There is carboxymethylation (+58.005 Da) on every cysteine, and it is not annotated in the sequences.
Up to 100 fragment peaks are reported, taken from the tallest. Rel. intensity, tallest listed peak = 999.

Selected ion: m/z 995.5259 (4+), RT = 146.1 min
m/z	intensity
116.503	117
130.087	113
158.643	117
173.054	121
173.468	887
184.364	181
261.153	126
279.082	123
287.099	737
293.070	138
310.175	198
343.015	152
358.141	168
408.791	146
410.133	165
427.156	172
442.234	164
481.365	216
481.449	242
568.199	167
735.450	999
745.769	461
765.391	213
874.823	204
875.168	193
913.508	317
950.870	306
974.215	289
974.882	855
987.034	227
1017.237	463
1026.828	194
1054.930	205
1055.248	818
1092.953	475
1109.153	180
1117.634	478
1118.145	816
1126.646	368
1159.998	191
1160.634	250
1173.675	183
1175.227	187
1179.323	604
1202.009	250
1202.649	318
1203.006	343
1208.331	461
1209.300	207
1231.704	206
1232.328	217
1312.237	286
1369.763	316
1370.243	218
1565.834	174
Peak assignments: 310.175 (y2); 735.450 (y12 2+); 1117.634 (y19 2+); 974.215 (y25 3+); 1017.237 (y26 3+); 1054.930 (y27 3+); 1159.998 (y30 3+); 173.054 (b2); 287.099 (b3); 358.141 (b4); 130.087 (y1-NH3); 427.156 (b5-H2O); 442.234 (int(PTDK)); 1118.145 (y19 2+ isotope)
Peptide matches:
#1 DGNASGTTLLEALDCILPPTRPTDKPLRLPLQDVYK, highly likely, 90%
Chemical formula: C175H288N46O57S; Calculated monoisotopic mass: 3978.0772 Da; Mass error: -0.7 ppm; Share of listed intensity explained: 30%; Backbone bonds with an ion: 10 of 35; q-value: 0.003; Observed mass: 3978.074 Da

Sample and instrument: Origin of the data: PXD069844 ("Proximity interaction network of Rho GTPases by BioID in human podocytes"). The sample was obtained from Homo sapiens. Conditions of this sample: material: immortalized podocytes, streptavidin pulldown; treatment: BioID bait Cdc42; genotype: wild type. Proteolysis: trypsin. For these measurements the instrument was Orbitrap Fusion.